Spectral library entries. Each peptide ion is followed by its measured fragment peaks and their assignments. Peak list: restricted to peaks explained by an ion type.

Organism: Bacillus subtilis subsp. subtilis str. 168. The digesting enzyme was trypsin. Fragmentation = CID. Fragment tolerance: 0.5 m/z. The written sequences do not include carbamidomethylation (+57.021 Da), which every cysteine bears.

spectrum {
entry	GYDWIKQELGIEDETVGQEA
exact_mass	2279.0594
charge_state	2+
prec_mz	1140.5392
Ion m/z	Abundance	Ion
404.12	10	y4
522.15	9	b4
635.32	24	b5
891.67	15	b7
977.55	43	y9
978.52	22	y9 M+1
1020.48	26	b8
1096.38	27	b19 2+
1260.78	20	y12
1261.89	11	y12 M+1
1303.80	100	b11
1304.78	60	b11 M+1
1432.82	30	b12
1433.88	13	b12 M+1
1517.87	12	y14
1518.94	14	y14 M+1
1547.88	13	b13
1646.07	24	y15
1646.96	19	y15 M+1
1676.85	11	b14
1678.03	10	b14 M+1
1778.06	13	b15
1877.02	41	b16
1878.08	26	b16 M+1
}
P(correct): 99%